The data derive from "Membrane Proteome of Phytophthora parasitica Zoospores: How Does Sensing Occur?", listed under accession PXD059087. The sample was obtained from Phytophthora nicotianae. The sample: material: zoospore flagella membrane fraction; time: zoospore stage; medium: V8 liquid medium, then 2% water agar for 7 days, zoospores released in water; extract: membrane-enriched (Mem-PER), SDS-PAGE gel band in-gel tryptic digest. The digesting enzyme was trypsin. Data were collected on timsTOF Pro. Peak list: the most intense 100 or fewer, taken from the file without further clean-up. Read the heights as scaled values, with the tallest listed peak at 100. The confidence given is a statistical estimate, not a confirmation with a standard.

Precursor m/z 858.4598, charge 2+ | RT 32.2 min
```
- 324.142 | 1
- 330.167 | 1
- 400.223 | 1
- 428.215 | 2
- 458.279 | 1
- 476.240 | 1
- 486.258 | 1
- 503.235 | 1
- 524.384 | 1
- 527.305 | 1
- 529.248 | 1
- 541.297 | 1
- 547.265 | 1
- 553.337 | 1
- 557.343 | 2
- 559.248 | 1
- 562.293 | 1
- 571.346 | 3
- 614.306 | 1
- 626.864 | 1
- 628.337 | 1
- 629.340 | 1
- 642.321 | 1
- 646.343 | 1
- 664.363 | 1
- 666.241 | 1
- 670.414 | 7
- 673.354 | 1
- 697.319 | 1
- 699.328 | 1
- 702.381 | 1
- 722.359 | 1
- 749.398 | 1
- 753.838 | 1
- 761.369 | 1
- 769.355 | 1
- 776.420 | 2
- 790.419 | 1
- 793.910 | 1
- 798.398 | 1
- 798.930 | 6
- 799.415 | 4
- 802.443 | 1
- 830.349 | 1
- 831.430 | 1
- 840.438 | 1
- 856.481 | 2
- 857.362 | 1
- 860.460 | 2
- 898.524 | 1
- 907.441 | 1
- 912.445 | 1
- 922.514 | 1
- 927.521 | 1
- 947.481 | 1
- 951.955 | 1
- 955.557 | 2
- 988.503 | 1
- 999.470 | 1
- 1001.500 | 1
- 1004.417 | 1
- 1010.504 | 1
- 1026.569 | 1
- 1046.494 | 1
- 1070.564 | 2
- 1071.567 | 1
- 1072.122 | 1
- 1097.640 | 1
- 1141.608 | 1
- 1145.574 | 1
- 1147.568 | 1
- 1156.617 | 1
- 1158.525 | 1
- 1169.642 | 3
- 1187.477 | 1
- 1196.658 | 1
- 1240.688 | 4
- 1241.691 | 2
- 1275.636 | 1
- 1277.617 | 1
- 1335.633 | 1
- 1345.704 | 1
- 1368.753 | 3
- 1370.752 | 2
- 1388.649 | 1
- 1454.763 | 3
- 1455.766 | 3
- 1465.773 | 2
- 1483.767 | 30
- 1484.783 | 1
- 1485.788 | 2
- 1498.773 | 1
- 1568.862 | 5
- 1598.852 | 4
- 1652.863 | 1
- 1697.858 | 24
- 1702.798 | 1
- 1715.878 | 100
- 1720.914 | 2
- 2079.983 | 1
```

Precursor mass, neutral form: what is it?
It comes to 1714.905 Da, via (m/z − 1.00728) × 2.

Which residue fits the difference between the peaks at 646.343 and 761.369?
Delta = 115.026; match: aspartate (D) (residue mass 115.027).

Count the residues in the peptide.
Peptide length = 16 residues.

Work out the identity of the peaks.
y3-H2O 330.167; int. AQDL 428.215; y4 476.240; b5-H2O 553.337; b5 571.346; y6-H2O 628.337; y6-H2O M+1 629.340; y6 646.343; b6 670.414; y7 761.369; b15-NH3^2 790.419; b15^2 798.930; b8 856.481; b9 955.557; y10 1046.494; b10 1070.564; b10 M+1 1071.567; y11 1145.574; b11 1169.642; b12 1240.688; b12 M+1 1241.691; b13 1368.753; a14 1455.766; b14 1483.767; b14 M+1 1484.783; b14 M+2 1485.788

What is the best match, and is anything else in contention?
IKESIVGEVDVAQDLT
Chance of being right: 0.99
Not ruled out: none in contention
Probable second peptide in the scan: EPNFASFLHDPTIAR/2 at m/z 857.94, with y5 557.343; b5 559.248; y8 922.514; y10 1156.617; b10 1158.525